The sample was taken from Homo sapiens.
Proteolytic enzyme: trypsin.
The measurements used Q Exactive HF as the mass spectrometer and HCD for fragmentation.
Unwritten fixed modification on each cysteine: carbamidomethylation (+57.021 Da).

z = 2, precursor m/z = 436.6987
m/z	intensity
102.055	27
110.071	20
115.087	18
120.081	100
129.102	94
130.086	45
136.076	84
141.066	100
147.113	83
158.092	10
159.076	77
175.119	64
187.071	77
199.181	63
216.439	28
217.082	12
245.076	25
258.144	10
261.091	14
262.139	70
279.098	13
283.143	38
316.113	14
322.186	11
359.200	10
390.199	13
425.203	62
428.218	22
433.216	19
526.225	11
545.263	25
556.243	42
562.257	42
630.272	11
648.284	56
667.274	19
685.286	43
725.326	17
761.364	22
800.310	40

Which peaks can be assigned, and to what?
y1 +R 175.12 | y4 +SGN 433.22 | y5 +E 562.26 | y6 +Y 725.33 | y1-NH3 158.09 | a2 283.14 | immonium E 102.06 | immonium F 120.08 | immonium Y 136.08

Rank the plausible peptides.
{"FYESGNR": "almost certain"}
Further peaks fit a co-eluting peptide: ADEMYDK, 2+, precursor 436.18. Ions: y1 147.11 | b2 187.07 | y2 262.14 | b3 316.11 | y3 425.20 | y4 556.24 | y5 685.29 | y6 800.31